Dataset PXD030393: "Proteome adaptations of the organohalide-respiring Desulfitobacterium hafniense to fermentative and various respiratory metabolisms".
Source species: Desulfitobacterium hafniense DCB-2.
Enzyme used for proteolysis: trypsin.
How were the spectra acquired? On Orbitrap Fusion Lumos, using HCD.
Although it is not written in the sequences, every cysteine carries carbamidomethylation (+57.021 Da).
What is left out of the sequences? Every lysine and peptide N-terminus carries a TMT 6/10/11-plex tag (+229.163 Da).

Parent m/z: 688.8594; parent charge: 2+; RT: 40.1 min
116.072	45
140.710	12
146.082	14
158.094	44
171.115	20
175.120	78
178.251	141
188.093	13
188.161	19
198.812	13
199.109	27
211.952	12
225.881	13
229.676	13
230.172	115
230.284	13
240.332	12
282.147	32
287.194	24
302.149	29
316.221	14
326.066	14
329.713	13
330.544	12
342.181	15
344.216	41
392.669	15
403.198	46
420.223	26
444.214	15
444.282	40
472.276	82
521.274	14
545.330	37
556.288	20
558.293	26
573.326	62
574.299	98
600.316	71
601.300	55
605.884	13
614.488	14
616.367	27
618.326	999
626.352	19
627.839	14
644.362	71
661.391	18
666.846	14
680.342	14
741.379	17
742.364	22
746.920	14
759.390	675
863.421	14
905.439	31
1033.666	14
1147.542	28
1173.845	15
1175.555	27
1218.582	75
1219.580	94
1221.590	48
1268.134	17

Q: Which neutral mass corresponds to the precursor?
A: M = (m/z − 1.00728) × 2 = 1375.704 Da.

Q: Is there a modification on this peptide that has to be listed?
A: Negative.

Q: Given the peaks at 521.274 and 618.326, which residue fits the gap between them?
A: Difference 97.052, in line with proline (P) (residue mass 97.053).

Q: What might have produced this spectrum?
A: GGQTADPTTGSR
Confidence: 99%

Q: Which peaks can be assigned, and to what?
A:
ion	m/z
y1-NH3	158.094
internal PT-CO	171.115
y1	175.120
internal PT	199.109
intact tag	230.172
b1	287.194
y3-NH3	302.149
a2	316.221
b2	344.216
y4-NH3	403.198
y4	420.223
y9-H2O²⁺	444.214
a3	444.282
b3	472.276
y5	521.274
a4	545.330
b4	573.326
y6-H2O	600.316
y6-NH3	601.300
a5	616.367
y6	618.326
b5-H2O	626.352
b5	644.362
p-NH3²⁺	680.342
b6-H2O	741.379
b6-NH3	742.364
b6	759.390
y9	905.439

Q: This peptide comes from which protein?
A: O-acetylhomoserine/O-acetylserine sulfhydrylase (Dhaf_1146, B8G0Z0), residues 15 to 26.

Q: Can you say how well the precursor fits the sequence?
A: The calculated value is m/z 688.8520, and the resulting error is +10.7 ppm.